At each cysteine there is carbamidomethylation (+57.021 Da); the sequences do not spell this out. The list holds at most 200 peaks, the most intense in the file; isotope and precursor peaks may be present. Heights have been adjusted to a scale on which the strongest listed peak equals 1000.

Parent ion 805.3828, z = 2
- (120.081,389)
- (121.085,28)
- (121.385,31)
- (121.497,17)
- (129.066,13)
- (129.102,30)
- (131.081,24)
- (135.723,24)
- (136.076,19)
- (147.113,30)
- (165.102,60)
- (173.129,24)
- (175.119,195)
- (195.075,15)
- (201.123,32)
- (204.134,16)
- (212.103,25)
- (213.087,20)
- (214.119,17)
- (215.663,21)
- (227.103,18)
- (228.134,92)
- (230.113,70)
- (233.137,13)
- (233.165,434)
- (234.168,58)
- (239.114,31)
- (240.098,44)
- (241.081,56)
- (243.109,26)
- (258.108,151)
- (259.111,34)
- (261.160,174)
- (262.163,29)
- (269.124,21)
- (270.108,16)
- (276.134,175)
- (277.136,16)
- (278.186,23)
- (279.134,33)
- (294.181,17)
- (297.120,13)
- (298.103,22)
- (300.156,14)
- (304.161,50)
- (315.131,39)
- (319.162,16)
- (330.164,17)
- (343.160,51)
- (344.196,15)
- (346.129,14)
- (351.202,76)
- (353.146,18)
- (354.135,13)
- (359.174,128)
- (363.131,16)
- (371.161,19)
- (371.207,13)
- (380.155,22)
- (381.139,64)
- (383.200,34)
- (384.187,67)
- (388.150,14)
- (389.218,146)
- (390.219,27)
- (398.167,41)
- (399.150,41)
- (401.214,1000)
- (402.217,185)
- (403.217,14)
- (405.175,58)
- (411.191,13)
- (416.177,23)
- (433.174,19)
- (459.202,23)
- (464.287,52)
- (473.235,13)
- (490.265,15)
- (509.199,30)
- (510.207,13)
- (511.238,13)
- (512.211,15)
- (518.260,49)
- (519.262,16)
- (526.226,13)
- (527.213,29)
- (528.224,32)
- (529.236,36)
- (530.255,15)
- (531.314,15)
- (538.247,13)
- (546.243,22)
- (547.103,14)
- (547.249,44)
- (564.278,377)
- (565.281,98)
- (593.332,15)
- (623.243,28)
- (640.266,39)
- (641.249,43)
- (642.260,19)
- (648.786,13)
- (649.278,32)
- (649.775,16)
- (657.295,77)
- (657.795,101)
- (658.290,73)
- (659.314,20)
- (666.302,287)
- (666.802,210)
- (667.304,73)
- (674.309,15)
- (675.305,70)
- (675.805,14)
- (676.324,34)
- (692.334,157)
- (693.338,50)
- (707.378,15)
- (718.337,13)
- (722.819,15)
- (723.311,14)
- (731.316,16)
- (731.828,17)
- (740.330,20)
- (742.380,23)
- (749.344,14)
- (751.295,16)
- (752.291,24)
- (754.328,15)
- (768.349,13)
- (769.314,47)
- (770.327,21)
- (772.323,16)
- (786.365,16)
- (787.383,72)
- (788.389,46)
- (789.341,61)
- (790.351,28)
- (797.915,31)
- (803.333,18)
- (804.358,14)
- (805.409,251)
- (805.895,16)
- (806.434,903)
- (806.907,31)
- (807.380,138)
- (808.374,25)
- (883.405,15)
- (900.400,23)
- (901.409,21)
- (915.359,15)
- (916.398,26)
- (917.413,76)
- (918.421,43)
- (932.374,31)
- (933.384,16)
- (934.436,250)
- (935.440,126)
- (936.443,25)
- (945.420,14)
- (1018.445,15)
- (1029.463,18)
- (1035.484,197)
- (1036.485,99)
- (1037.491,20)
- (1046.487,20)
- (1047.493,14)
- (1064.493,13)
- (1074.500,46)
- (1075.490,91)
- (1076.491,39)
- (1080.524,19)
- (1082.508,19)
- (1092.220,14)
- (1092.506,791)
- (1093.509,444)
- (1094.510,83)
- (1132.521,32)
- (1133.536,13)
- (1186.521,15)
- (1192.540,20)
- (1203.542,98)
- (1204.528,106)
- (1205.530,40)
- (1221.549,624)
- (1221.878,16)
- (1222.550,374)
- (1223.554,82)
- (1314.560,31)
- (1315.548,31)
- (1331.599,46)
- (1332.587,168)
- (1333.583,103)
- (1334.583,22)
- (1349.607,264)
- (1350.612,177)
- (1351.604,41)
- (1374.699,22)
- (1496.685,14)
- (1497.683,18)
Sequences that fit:
* LFQEGTQNQYPER	very strong, 99%
Elemental formula: C70H104N20O24 | Explained intensity: 67% | Bond coverage: 11 of 12 | Organism: Segatella baroniae | Residues the ladder does not order: Q7-N8
Ions assigned:
401.214 → y_3
1092.506 → y_9
1221.549 → y_10
1093.509 → y_9 M+1
233.165 → a_2
120.081 → F immonium
564.278 → y_4
1222.550 → y_10 M+1
666.302 → y_11-H2O++
1349.607 → y_11
934.436 → y_7
666.802 → y_11-H2O++ M+1
1035.484 → y_8
175.119 → y_1
402.217 → y_3 M+1
1350.612 → y_11 M+1
276.134 → int(FQ)
261.160 → b_2
1332.587 → y_11-NH3
692.334 → y_5
258.108 → int(QE)
389.218 → b_3
935.440 → y_7 M+1
1204.528 → y_10-NH3
1333.583 → y_11-NH3 M+1
1036.485 → y_8 M+1
565.281 → y_4 M+1
1203.542 → y_10-H2O
1094.510 → y_9 M+2
1223.554 → y_10 M+2
917.413 → y_7-NH3
667.304 → y_11-H2O++ M+2
675.305 → y_11++
230.113 → int(TQ)
384.187 → y_3-NH3
234.168 → a_2 M+1
405.175 → int(FQE)
693.338 → y_5 M+1
304.161 → y_2
518.260 → b_4
1074.500 → y_9-H2O
1331.599 → y_11-H2O
547.249 → y_4-NH3
240.098 → int(QE-H2O)
918.421 → y_7-NH3 M+1
1351.604 → y_11 M+2
1205.530 → y_10-NH3 M+1
315.131 → int(QEG)
383.200 → y_3-H2O
676.324 → b_6
259.111 → int(QE) M+1
262.163 → b_2 M+1
121.085 → F immonium M+1
390.219 → b_3 M+1
243.109 → int(QN)
212.103 → int(TQ-H2O)
936.443 → y_7 M+2
416.177 → int(QEGT)
1334.583 → y_11-NH3 M+2
1046.487 → b_9
1037.491 → y_8 M+2
740.330 → y_12-NH3++
136.076 → Y immonium
1497.683 → y_12 M+1
227.103 → int(PE)
1029.463 → b_9-NH3
277.136 → int(FQ) M+1
519.262 → b_4 M+1
490.265 → a_4
1496.685 → y_12
1047.493 → b_9 M+1
675.805 → y_11++ M+1
403.217 → y_3 M+2
371.207 → b_3-H2O
297.120 → int(QEG-H2O)
538.247 → y_9-NH3++

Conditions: Source species: Segatella baroniae B14. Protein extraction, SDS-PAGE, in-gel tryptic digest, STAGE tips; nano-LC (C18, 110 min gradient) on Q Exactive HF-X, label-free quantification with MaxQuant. Recorded for this sample: strain: B14; material: cells; medium: M2-B. Protease: trypsin. Fragmentation by HCD.